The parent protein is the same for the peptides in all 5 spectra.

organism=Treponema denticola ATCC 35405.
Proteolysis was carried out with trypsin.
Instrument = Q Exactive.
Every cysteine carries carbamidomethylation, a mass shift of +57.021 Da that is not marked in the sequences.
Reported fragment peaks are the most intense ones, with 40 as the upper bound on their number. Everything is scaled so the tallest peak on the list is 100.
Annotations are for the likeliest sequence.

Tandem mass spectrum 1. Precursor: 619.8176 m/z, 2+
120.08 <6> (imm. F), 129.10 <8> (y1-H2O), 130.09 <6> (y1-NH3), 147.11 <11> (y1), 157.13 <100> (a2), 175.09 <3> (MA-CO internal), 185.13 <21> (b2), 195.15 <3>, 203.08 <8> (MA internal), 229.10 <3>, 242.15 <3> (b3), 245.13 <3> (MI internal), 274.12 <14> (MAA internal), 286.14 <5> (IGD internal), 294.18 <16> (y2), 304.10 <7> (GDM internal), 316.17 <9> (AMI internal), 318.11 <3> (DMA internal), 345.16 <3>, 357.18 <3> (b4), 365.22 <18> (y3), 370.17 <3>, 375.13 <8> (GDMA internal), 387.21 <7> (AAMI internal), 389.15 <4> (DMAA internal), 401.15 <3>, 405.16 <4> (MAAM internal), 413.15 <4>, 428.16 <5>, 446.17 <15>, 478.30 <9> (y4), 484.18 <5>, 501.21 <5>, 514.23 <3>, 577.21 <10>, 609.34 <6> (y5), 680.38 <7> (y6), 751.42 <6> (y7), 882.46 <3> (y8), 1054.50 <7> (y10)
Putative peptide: AIGDMAAMIAFK (confidence 99%)

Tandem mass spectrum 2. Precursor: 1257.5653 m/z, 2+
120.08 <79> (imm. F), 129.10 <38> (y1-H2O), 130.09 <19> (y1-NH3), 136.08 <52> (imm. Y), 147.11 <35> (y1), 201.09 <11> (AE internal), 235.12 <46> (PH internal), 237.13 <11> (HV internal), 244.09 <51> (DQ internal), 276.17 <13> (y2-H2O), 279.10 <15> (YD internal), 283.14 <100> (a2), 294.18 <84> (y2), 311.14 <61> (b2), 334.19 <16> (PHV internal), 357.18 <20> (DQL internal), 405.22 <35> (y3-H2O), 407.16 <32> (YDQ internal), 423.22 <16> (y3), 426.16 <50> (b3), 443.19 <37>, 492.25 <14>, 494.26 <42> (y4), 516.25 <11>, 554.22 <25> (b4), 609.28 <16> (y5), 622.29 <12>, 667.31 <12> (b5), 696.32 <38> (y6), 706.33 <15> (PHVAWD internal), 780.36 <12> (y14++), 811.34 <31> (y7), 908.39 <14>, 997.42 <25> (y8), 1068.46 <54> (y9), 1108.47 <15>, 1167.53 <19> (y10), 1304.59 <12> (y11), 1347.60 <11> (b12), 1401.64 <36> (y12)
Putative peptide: FYDQLSNSASPHVAWDSDAEFK (confidence 99%)

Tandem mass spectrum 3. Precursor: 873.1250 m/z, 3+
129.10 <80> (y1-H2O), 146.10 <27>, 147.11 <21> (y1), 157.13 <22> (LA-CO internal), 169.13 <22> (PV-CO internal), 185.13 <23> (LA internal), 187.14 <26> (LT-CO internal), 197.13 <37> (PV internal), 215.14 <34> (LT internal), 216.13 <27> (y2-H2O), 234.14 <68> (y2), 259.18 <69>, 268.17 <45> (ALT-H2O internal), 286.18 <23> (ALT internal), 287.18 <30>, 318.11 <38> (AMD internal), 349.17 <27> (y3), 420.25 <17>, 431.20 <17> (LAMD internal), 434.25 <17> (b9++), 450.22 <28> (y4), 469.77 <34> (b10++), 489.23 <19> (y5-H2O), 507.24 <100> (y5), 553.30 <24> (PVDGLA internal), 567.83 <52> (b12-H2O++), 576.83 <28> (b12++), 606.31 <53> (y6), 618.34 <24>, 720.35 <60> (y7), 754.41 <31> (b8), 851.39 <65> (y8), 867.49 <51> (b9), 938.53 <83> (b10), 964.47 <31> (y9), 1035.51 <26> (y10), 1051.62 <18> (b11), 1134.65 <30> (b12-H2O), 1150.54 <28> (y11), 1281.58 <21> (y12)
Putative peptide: LGSKPVDGLALTLAMDALMNVGTDSK (confidence 99%)

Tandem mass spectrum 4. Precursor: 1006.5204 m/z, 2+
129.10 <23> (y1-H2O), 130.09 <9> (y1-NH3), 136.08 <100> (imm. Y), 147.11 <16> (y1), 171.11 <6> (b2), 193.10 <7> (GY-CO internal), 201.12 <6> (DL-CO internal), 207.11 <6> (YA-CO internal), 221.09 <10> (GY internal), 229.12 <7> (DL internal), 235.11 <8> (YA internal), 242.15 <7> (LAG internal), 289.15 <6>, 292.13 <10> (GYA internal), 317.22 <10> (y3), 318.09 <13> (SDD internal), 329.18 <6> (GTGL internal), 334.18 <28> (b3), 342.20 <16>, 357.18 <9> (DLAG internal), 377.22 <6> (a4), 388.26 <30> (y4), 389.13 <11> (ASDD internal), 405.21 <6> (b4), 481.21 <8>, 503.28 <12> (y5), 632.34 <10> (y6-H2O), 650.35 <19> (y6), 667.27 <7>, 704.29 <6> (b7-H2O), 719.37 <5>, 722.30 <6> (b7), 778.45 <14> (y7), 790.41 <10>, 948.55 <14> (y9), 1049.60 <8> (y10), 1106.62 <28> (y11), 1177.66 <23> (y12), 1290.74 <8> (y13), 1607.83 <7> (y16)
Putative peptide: LGYASDDLAGTGLKFDAGLK (confidence 99%)

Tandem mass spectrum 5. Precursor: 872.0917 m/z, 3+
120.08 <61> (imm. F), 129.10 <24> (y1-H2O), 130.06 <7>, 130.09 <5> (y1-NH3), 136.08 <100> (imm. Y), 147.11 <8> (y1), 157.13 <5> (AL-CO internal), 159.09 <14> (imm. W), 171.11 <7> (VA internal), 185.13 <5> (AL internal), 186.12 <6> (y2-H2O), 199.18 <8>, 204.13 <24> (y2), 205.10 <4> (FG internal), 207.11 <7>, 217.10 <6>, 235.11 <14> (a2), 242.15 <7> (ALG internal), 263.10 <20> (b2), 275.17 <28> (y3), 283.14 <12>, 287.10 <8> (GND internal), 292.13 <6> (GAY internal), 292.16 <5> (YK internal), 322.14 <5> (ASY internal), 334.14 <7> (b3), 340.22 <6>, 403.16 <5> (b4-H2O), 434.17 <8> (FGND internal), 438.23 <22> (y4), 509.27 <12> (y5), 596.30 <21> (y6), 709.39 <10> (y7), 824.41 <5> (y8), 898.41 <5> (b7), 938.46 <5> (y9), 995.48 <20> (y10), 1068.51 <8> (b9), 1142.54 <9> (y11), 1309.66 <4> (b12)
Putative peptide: FDASYKWVALGAYFGNDLSAYAGK (confidence 99%)

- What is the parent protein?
  Major outer sheath protein (TDE_0405, F7IWF6).

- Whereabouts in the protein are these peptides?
  FYDQLSNSASPHVAWDSDAEFK (89-110), LGYASDDLAGTGLKFDAGLK (171-190), LGSKPVDGLALTLAMDALMNVGTDSK (332-357), FDASYKWVALGAYFGNDLSAYAGK (364-387), AIGDMAAMIAFK (393-404).

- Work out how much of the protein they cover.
  A total of 104 of 543 residues (19%).